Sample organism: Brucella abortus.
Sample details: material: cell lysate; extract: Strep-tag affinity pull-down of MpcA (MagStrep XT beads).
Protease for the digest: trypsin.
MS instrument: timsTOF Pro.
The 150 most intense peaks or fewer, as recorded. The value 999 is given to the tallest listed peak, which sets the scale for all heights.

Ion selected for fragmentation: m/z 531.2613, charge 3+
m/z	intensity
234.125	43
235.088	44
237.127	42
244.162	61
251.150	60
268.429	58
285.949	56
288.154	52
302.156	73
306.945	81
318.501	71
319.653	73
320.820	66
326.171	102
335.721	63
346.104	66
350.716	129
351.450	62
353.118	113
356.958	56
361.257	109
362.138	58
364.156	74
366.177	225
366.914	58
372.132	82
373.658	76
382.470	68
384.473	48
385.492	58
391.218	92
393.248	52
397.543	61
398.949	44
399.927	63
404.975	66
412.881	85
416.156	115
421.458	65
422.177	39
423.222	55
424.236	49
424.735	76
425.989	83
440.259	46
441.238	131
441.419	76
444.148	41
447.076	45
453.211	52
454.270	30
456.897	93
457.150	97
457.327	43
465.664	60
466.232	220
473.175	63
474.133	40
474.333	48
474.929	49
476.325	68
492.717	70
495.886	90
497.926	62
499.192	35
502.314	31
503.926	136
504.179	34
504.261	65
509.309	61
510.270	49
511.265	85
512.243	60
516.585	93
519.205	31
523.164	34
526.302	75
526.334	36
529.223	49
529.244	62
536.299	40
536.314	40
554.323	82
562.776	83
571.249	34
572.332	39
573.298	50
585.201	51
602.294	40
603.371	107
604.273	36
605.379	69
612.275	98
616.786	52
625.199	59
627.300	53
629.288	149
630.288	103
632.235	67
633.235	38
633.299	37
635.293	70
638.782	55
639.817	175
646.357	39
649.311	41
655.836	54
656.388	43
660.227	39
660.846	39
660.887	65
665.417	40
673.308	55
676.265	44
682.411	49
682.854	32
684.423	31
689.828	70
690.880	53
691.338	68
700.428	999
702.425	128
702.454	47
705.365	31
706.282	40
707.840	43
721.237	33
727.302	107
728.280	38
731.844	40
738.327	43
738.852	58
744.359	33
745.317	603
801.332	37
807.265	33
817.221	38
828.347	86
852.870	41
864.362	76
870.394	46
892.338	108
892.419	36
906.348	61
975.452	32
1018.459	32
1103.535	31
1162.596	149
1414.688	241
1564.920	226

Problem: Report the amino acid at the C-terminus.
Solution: Lysine, symbol K.

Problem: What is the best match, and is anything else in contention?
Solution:
1. IHDYTDM[+15.9949]PEITLK (confidence 99%)

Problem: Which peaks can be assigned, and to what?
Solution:
ion	m/z
y4	474.333
y5	603.371
y6	700.428
y6^2	350.716
y7^2	424.236
b2	251.150
b3	366.177
b4	529.244
b6	745.317
b7	892.338
y6-18	682.411
y10-64	1162.596
y12-64	1414.688
b5-18	612.275
b6-18	727.302
b6-18^2	364.156
a7	864.362
int(HDY)	416.156
int(PEIT)	441.238
int(PEITL)	554.323

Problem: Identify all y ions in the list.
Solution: y4, y5, y6 and y7.